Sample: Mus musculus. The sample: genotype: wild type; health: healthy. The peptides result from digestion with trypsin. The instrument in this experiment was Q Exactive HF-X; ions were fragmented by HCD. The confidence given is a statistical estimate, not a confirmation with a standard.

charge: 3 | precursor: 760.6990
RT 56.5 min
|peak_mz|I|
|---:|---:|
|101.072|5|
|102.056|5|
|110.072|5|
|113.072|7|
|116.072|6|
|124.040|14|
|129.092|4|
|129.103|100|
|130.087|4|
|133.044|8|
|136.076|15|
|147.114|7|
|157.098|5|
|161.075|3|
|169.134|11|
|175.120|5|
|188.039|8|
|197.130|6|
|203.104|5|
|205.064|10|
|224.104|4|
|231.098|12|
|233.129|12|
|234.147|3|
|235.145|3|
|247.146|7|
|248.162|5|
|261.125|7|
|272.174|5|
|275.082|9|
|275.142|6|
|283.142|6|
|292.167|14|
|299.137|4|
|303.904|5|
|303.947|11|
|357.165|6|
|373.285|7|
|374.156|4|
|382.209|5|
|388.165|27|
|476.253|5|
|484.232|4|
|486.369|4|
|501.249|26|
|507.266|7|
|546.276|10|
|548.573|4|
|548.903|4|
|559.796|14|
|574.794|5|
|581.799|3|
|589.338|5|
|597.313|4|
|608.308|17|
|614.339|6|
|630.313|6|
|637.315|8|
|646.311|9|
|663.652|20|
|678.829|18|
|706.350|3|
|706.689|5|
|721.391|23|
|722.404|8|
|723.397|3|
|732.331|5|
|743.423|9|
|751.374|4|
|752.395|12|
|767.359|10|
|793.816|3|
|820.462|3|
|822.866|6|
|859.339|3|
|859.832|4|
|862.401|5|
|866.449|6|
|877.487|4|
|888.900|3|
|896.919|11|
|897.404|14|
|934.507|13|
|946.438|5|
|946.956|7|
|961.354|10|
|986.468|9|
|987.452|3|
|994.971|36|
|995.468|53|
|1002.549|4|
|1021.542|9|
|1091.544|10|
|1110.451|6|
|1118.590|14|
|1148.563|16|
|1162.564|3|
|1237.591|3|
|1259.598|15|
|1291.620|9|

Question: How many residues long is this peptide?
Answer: Length: 18 residues.

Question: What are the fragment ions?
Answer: y1 +K 147.114, y2 +S 234.147, y4 +NQ 476.253, y5 +L 589.338, y6 +Y 752.395, y8 +HL 1002.549, y9 +C[Carbamidomethyl] 1162.564, y9^2+ 581.799, y10 +E 1291.620, y10^2+ 646.311, y14^2+ 896.919, y15^2+ +V 946.438, y16^2+ +P 994.971, y16^3+ 663.652, y17^3+ +K 706.350, b2 +YK 292.167, y1-H2O 129.103, y1-NH3 130.087, y10-H2O^2+ 637.315, y12-NH3^2+ 751.374, y16-NH3^2+ 986.468, b2-NH3 275.142, b5-H2O 630.313, immonium Q 101.072, immonium E 102.056, immonium H 110.072, immonium C(cam) 133.044, immonium Y 136.076, y17^3+ iso1 706.689, y16^2+ iso1 995.468

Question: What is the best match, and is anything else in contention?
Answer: YKPVC[Carbamidomethyl]NQVEC[Carbamidomethyl]HLYLNQSK (almost certain)